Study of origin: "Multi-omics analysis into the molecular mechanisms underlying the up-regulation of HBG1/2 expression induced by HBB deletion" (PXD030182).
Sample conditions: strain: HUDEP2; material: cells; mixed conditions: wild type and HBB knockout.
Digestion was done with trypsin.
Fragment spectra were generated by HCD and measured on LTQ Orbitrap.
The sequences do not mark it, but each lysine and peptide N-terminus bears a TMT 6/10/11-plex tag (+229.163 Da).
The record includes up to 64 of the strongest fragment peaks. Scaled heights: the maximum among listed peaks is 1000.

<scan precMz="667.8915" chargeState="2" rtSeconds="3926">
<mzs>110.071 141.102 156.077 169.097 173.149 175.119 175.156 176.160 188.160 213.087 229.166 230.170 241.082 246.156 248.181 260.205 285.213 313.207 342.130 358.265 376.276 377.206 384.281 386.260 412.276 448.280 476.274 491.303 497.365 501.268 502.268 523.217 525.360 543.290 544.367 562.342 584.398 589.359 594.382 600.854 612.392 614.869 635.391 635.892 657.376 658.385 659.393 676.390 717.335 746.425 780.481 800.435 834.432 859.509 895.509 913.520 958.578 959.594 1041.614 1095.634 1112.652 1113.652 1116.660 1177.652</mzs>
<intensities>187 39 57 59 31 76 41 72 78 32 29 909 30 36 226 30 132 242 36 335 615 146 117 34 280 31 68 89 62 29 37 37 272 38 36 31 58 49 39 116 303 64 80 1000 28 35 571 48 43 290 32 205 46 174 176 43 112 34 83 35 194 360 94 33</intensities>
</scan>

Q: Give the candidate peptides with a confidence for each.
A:
- M[Oxidation]VLSPADK (very strong, 99%)

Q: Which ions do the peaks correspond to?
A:
376.28 y1
491.30 y2
562.34 y3
659.39 y4
746.43 y5
859.51 y6
958.58 y7
377.21 b1
476.27 b2
589.36 b3
676.39 b4
358.27 y1-H2O
412.28 b2-CH4SO
525.36 b3-CH4SO
612.39 b4-CH4SO
658.39 b4-H2O
780.48 b6-CH4SO
895.51 b7-CH4SO
448.28 a2
635.89 p-CH4SO^2
230.17 whole tag